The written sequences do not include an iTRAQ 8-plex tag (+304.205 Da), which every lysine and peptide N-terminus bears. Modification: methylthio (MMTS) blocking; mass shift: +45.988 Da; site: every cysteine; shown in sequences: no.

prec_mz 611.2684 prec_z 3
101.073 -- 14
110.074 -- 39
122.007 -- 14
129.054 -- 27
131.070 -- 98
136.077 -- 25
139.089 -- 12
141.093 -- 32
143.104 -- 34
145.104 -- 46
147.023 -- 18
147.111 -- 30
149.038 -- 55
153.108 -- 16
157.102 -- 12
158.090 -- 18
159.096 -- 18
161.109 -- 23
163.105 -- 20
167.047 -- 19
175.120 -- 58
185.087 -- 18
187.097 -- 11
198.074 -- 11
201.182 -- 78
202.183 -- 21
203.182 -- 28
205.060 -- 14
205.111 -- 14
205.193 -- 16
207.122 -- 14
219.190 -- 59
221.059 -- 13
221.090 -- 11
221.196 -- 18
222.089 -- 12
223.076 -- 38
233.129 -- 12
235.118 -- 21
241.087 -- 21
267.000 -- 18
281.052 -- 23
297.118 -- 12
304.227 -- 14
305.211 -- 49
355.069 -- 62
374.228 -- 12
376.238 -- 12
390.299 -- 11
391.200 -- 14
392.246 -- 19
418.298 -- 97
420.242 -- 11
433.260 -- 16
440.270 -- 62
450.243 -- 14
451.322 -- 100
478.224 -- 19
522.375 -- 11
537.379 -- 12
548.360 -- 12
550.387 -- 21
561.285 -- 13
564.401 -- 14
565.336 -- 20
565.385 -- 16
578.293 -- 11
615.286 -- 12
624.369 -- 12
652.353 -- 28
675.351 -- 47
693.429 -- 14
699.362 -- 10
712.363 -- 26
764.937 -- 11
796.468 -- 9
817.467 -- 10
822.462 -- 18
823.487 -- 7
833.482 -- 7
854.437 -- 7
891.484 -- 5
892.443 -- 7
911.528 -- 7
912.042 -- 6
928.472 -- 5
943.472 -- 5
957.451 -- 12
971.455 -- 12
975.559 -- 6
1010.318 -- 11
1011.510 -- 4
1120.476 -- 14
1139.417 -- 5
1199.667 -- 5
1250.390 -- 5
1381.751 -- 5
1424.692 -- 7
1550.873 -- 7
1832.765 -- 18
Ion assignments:
175.12	y1 +R
391.20	y3 +TD
478.22	y4 +S
615.29	y5 +H
1010.32	y8 +CCP
418.30	b1 +L
693.43	b3 +FQ
822.46	b4 +E
971.46	b5 +C
1120.48	b6 +C
158.09	y1-NH3
187.10	y3-H2O++
1250.39	y10-NH3
390.30	a1
537.38	a2
943.47	a5
Peptide: LFQECCPHSTDR
Match confidence: secure
Close rivals: none in contention
Modifications: only the fixed ones | Elemental formula: C68[13C]7H118N21[15N]O23S4 | Calculated mass: 1830.7828 Da | Precursor error: +0.3 ppm | Explained intensity: 16% | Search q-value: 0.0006 | From protein: Heterogeneous nuclear ribonucleoprotein K (HNRNPK, P61978) | Precursor neutral mass: 1830.783 Da

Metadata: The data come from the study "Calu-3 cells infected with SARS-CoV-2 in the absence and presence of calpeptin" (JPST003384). In terms of species, the sample is from Homo sapiens. Conditions of this sample: strain: Calu-3; material: cells. Digestion protease: trypsin. Spectra from TripleTOF 5600.